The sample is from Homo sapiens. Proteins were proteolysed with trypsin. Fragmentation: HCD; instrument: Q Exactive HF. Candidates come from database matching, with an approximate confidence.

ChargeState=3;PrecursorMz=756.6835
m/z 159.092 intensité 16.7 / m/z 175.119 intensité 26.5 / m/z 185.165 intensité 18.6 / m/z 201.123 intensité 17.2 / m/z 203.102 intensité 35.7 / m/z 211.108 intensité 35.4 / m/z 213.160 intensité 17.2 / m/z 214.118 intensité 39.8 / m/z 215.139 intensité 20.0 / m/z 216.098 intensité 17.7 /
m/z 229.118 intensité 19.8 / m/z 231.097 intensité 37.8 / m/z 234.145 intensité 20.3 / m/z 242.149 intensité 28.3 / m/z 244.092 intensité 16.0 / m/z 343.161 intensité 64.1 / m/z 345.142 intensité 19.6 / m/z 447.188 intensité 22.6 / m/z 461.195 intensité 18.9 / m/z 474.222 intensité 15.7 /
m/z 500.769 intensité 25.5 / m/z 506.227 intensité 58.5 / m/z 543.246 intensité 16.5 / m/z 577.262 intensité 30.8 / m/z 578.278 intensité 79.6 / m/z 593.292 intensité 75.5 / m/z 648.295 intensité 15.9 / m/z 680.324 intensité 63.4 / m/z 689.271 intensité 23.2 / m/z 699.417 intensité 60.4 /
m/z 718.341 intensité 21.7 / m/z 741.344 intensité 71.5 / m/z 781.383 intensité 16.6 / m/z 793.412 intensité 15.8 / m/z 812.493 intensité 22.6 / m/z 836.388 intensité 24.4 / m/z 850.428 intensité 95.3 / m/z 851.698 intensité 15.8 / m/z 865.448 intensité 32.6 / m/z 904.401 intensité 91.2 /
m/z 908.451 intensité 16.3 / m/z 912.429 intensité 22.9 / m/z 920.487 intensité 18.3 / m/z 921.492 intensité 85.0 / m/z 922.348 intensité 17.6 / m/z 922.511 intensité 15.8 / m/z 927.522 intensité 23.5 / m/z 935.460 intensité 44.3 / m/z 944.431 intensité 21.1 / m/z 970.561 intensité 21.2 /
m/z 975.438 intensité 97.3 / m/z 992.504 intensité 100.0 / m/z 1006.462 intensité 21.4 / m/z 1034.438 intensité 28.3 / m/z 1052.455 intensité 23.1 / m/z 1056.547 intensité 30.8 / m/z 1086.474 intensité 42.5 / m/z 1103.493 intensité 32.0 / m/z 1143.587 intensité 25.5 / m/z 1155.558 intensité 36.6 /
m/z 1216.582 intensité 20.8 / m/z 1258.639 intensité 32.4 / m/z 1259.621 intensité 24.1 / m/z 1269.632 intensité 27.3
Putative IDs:
#1 TEAGSQDYSLLQAYYSQESK: 90%
Mods: none
Precursor mass error: +2.5 ppm
Matched intensity: 32%
Backbone bonds with an ion: 9 of 19
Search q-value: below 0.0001
Species: Homo sapiens
Residues the ladder does not order: T1-E2, A3-D7, Y8-L10, S16-E18, S19-K20
Peak labels:
m/z 159.092 intensité 16.7 unknown / m/z 175.119 intensité 26.5 unknown / m/z 185.165 intensité 18.6 unknown / m/z 201.123 intensité 17.2 unknown / m/z 203.102 intensité 35.7 a2 / m/z 211.108 intensité 35.4 unknown / m/z 213.160 intensité 17.2 unknown / m/z 214.118 intensité 39.8 unknown / m/z 215.139 intensité 20.0 unknown / m/z 216.098 intensité 17.7 int AGS /
m/z 229.118 intensité 19.8 unknown / m/z 231.097 intensité 37.8 b2 / m/z 234.145 intensité 20.3 y2 / m/z 242.149 intensité 28.3 unknown / m/z 244.092 intensité 16.0 unknown / m/z 343.161 intensité 64.1 unknown / m/z 345.142 intensité 19.6 int SQE / m/z 447.188 intensité 22.6 unknown / m/z 461.195 intensité 18.9 unknown / m/z 474.222 intensité 15.7 y4-17 /
m/z 500.769 intensité 25.5 unknown / m/z 506.227 intensité 58.5 unknown / m/z 543.246 intensité 16.5 y9-18^2 / m/z 577.262 intensité 30.8 unknown / m/z 578.278 intensité 79.6 y5 / m/z 593.292 intensité 75.5 unknown / m/z 648.295 intensité 15.9 unknown / m/z 680.324 intensité 63.4 unknown / m/z 689.271 intensité 23.2 b7 / m/z 699.417 intensité 60.4 unknown /
m/z 718.341 intensité 21.7 unknown / m/z 741.344 intensité 71.5 y6 / m/z 781.383 intensité 16.6 y13-18^2 / m/z 793.412 intensité 15.8 unknown / m/z 812.493 intensité 22.6 unknown / m/z 836.388 intensité 24.4 unknown / m/z 850.428 intensité 95.3 unknown / m/z 851.698 intensité 15.8 unknown / m/z 865.448 intensité 32.6 unknown / m/z 904.401 intensité 91.2 y7 /
m/z 908.451 intensité 16.3 unknown / m/z 912.429 intensité 22.9 unknown / m/z 920.487 intensité 18.3 unknown / m/z 921.492 intensité 85.0 unknown / m/z 922.348 intensité 17.6 b9-17 / m/z 922.511 intensité 15.8 unknown / m/z 927.522 intensité 23.5 unknown / m/z 935.460 intensité 44.3 unknown / m/z 944.431 intensité 21.1 unknown / m/z 970.561 intensité 21.2 unknown /
m/z 975.438 intensité 97.3 y8 / m/z 992.504 intensité 100.0 unknown / m/z 1006.462 intensité 21.4 unknown / m/z 1034.438 intensité 28.3 b10-18 / m/z 1052.455 intensité 23.1 b10 / m/z 1056.547 intensité 30.8 unknown / m/z 1086.474 intensité 42.5 y9-17 / m/z 1103.493 intensité 32.0 y9 / m/z 1143.587 intensité 25.5 unknown / m/z 1155.558 intensité 36.6 unknown /
m/z 1216.582 intensité 20.8 y10 / m/z 1258.639 intensité 32.4 unknown / m/z 1259.621 intensité 24.1 unknown / m/z 1269.632 intensité 27.3 unknown